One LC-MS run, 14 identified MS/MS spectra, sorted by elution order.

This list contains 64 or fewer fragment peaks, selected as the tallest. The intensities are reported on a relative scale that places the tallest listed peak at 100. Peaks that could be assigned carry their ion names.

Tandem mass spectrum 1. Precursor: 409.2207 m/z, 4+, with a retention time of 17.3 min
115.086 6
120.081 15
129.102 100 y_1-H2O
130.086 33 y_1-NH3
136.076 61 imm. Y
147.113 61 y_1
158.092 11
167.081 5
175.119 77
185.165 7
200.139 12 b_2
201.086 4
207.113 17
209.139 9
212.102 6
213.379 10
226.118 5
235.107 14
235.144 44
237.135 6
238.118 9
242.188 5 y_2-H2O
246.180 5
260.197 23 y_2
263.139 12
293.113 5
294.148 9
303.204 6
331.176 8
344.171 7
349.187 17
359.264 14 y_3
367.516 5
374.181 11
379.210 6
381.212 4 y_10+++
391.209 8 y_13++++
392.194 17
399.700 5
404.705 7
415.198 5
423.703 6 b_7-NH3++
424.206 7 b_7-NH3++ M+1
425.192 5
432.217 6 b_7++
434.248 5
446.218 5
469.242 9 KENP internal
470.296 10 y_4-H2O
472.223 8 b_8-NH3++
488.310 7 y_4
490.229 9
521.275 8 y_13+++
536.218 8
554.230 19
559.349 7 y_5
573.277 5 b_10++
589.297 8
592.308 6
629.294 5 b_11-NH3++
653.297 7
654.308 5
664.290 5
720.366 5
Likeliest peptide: AKYEKENPNAEVIK as its M+1 isotope
How sure: near certain
Monoisotopic mass: 1631.8519 Da | Bond coverage: 9 of 13

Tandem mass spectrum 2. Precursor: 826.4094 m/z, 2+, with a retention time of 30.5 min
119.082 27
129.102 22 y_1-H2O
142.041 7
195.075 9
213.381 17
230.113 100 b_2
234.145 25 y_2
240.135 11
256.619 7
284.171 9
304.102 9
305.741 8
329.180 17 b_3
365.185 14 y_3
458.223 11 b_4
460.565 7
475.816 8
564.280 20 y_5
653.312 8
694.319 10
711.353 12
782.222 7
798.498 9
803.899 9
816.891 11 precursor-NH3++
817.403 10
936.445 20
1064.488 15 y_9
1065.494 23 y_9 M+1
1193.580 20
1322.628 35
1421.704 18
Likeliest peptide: TQVEKEELEAQMSK as its M+2 isotope
How sure: near certain
Monoisotopic mass: 1648.7978 Da | Bond coverage: 7 of 13

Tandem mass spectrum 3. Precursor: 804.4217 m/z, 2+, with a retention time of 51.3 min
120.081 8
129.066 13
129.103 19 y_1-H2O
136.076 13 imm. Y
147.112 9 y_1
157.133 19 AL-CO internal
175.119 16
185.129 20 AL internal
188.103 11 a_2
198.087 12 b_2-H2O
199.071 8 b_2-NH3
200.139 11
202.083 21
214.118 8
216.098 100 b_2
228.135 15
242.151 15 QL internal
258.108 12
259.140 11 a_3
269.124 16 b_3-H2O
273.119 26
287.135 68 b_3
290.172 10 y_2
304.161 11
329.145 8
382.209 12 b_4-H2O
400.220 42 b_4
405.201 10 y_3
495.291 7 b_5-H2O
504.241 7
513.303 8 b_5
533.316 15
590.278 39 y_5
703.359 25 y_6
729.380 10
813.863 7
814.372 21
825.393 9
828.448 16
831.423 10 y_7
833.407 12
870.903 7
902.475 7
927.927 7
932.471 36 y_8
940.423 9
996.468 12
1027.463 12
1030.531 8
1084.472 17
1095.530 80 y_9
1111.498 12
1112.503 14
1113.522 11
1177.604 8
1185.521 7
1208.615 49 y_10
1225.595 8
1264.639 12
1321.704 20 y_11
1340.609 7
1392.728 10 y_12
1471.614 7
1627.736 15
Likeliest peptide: NTALIYTQLGQDE[+14.0157]K
How sure: very likely
Monoisotopic mass: 1606.8203 Da | Mass error: +5.3 ppm | Bond coverage: 11 of 13

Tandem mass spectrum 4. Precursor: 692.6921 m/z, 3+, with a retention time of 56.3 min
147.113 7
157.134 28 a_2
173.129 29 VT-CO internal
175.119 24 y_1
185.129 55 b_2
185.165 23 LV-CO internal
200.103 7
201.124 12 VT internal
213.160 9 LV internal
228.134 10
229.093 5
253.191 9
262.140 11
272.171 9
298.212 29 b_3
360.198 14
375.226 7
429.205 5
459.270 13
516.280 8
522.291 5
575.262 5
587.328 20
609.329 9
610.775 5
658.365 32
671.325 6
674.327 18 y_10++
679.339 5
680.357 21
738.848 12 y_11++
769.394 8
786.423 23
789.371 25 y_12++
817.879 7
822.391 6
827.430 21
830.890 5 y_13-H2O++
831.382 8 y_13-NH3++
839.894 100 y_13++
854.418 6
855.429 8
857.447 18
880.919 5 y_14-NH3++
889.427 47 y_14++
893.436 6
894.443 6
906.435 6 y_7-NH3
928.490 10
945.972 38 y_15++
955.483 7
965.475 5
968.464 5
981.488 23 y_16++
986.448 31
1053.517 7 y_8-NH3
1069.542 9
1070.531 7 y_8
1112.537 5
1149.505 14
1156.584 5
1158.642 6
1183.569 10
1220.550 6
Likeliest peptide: IALVTTENYFNVSEYRR as its M+1 isotope
How sure: near certain
Monoisotopic mass: 2074.0484 Da | Bond coverage: 9 of 16

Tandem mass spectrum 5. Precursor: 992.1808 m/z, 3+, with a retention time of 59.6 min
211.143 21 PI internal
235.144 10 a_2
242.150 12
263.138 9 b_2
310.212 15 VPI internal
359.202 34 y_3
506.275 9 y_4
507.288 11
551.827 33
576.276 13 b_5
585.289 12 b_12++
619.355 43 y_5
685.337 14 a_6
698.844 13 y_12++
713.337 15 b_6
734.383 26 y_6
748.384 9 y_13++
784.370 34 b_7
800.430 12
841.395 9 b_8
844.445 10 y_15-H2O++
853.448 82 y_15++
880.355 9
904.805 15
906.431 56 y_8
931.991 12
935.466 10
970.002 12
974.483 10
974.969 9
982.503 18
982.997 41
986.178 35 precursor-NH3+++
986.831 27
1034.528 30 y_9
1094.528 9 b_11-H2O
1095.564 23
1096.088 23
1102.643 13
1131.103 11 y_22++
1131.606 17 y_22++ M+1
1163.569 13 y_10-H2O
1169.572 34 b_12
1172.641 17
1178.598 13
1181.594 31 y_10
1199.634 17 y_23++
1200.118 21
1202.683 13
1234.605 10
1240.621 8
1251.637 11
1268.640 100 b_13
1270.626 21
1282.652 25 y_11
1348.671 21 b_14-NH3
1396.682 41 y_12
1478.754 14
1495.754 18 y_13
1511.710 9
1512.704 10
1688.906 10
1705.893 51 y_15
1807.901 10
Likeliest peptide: VYGQQHAGGTLGVPIVNTFKGDDLFPSR as its M+1 isotope
How sure: near certain
Monoisotopic mass: 2972.5145 Da | Bond coverage: 17 of 27

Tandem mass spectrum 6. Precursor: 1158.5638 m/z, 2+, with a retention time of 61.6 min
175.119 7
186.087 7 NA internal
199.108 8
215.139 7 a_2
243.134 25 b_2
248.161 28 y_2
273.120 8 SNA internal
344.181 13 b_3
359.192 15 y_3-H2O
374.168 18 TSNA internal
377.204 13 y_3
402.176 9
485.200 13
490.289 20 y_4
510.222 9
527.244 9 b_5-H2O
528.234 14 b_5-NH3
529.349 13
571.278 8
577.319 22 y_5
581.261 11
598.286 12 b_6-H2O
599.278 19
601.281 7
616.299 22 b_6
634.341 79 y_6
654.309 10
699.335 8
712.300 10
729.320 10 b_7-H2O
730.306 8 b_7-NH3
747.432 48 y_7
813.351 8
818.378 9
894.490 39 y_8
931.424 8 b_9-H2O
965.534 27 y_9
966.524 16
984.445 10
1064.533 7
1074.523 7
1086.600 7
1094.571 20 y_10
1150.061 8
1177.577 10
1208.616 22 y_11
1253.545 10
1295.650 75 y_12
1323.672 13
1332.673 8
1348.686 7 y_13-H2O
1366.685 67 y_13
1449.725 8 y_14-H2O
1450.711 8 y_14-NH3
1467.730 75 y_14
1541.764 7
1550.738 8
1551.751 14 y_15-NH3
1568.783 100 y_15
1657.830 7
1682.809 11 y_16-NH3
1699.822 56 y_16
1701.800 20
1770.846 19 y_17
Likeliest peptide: LETSNAMTTASNEAFLGSLETK as its M+1 isotope
How sure: near certain
Monoisotopic mass: 2314.0999 Da | Bond coverage: 18 of 21

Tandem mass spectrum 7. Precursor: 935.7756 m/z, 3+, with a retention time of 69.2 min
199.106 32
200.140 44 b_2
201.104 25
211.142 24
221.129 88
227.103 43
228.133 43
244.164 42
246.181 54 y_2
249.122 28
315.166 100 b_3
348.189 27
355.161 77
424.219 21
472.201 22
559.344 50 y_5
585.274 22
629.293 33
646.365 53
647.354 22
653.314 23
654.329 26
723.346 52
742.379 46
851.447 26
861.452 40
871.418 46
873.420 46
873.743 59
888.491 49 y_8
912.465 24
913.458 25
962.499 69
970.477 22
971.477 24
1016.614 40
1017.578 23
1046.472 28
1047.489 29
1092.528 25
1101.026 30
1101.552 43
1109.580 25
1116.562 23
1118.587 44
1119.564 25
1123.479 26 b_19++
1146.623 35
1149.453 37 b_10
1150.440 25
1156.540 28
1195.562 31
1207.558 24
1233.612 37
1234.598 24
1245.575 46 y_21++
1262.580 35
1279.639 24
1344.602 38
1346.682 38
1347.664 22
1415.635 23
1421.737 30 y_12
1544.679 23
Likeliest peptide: KADPMDDDFNYAEEFKTLDLAEVK as its M+1 isotope
How sure: very likely
Monoisotopic mass: 2803.2898 Da | Bond coverage: 7 of 23

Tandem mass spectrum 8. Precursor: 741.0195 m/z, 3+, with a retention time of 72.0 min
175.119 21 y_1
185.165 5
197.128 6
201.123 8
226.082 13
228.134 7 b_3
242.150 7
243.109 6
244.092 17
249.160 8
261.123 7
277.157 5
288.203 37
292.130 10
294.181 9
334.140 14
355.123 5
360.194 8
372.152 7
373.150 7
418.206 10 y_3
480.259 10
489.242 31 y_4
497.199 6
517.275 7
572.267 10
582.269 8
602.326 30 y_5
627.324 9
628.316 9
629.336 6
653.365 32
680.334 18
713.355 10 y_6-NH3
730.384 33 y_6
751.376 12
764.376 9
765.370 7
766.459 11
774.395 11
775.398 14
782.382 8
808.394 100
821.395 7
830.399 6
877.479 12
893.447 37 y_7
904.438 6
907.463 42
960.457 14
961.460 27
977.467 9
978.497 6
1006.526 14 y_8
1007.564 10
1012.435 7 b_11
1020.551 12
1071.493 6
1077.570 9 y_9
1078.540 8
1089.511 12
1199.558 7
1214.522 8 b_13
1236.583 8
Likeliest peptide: AVGFTGSYN[+0.9840]GGMALYQLANER as its M+1 isotope
How sure: very likely
Monoisotopic mass: 2219.0317 Da | Bond coverage: 10 of 20

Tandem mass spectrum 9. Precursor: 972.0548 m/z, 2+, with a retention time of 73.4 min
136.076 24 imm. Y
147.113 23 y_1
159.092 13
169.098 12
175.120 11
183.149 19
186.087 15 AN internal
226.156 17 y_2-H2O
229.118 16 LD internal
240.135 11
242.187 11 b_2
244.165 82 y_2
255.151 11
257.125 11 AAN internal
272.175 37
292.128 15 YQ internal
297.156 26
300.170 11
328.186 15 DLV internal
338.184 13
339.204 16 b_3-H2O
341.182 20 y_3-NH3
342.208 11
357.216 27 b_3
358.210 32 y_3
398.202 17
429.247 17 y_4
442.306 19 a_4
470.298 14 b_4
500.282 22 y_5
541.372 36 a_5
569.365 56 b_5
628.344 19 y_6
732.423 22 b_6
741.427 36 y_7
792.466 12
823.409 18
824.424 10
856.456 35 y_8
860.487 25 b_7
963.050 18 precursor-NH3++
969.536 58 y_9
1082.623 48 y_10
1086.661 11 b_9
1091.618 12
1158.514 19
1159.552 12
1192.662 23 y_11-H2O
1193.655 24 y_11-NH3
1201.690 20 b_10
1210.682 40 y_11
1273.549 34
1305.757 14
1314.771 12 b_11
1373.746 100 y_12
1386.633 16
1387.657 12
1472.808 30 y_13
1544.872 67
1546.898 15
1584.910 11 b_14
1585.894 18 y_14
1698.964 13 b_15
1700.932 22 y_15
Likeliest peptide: KLDLVYQILDLQAANPK as its M+1 isotope
How sure: near certain
Monoisotopic mass: 1941.0935 Da | Bond coverage: 15 of 16

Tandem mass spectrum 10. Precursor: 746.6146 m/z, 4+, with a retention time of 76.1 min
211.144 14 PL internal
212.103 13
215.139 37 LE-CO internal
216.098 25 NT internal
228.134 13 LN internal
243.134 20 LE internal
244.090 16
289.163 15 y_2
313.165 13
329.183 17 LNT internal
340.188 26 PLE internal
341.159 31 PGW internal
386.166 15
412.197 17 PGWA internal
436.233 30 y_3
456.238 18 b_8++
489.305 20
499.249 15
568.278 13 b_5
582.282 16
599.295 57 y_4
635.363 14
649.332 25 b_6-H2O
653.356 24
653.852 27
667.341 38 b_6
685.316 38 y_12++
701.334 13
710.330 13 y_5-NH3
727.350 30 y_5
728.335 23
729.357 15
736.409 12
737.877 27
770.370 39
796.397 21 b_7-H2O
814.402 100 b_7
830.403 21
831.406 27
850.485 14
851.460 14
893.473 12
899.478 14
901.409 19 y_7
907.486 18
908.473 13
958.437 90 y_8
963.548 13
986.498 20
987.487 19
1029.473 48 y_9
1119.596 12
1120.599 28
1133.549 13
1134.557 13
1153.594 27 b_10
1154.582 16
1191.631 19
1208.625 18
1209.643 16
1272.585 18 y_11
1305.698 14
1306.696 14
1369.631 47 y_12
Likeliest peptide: IDHTTVFPLELNTMPGWAGSSQYFNR as its M+2 isotope
How sure: very likely
Monoisotopic mass: 2980.4178 Da | Bond coverage: 14 of 25

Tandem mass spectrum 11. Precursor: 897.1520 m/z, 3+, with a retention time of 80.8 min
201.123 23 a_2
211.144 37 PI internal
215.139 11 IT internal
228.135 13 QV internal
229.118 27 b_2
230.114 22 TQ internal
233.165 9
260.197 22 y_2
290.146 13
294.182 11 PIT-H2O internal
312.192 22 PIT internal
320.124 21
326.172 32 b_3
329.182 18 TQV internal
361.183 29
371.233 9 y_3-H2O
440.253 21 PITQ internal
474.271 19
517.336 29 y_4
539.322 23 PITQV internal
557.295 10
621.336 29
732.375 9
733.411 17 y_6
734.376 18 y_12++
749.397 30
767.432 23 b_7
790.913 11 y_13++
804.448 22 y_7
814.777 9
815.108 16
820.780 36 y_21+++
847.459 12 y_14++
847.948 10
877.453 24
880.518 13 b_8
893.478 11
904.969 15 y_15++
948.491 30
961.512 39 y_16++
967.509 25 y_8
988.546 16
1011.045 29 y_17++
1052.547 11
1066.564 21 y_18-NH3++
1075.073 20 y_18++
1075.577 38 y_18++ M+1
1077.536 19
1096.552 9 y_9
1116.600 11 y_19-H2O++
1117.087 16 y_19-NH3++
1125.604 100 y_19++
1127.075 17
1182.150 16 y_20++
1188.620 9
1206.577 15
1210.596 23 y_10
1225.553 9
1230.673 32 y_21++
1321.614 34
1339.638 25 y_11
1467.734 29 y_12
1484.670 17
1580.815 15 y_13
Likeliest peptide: IDPITQVLDIIKENEYATDKEIK as its M+1 isotope
How sure: near certain
Monoisotopic mass: 2687.4269 Da | Bond coverage: 18 of 22

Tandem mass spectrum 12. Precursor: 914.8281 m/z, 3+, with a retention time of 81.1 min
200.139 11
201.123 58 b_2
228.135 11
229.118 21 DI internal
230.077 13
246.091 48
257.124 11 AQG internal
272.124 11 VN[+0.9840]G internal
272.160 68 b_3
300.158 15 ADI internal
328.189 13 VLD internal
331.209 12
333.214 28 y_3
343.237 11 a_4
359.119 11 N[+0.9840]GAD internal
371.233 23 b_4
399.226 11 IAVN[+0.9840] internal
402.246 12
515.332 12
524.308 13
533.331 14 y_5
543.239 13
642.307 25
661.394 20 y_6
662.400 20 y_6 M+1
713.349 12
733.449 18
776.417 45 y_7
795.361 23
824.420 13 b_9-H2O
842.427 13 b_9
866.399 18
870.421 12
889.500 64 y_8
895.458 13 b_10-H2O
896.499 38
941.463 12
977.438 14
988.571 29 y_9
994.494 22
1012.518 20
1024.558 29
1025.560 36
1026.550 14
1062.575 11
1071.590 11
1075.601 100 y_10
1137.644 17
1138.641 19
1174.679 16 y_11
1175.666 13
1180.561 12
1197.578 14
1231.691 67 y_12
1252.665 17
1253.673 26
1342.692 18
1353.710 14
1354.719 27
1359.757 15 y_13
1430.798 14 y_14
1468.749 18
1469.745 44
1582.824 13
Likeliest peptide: SIAVN[+0.9840]GADIAVLDAAQGVSVLDQSLSVK as its M+1 isotope
How sure: very likely
Monoisotopic mass: 2740.4495 Da | Bond coverage: 15 of 27

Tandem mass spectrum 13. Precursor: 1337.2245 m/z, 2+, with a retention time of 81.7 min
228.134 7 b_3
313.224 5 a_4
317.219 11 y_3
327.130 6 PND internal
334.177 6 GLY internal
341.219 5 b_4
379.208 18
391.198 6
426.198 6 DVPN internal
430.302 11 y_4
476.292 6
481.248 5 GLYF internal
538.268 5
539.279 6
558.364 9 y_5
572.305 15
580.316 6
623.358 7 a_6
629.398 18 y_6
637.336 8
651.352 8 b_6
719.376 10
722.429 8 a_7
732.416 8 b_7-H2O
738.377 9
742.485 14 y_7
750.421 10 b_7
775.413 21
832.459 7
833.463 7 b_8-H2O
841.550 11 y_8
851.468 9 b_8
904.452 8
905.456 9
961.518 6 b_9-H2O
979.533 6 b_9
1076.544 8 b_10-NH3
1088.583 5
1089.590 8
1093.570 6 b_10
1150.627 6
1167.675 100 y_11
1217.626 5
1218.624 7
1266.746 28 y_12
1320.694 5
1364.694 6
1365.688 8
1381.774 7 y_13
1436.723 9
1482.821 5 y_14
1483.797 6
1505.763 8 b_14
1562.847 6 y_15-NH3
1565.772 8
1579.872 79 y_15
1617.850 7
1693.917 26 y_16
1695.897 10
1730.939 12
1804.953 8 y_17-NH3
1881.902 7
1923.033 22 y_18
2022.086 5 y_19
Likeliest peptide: GIGLYFVTQNPTDVPNDVLAQLGLK as its M+1 isotope
How sure: near certain
Monoisotopic mass: 2671.4221 Da | Bond coverage: 17 of 24

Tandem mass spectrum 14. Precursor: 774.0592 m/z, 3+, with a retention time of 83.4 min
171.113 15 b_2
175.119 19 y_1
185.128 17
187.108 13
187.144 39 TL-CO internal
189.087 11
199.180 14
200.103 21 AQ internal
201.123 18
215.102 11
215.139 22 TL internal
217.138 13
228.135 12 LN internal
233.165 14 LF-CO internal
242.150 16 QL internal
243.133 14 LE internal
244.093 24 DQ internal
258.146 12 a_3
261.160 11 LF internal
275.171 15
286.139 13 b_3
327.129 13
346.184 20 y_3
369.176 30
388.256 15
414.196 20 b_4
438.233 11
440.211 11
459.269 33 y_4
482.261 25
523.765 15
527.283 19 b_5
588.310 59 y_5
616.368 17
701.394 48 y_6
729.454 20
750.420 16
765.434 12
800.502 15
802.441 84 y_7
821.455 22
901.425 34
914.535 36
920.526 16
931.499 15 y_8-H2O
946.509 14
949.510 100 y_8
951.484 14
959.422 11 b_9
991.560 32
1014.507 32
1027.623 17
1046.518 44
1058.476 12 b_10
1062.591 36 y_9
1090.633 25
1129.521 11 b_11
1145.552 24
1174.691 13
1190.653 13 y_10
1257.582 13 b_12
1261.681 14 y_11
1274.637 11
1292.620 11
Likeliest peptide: GIDQLMDEGVAQLFTLELNGR as its M+1 isotope
How sure: near certain
Monoisotopic mass: 2318.1576 Da | Bond coverage: 15 of 20

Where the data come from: The sample material stems from Maribacter sp. MAR_2009_72. enzyme=trypsin. Peptides were fragmented with HCD and the spectra were recorded on Q Exactive HF.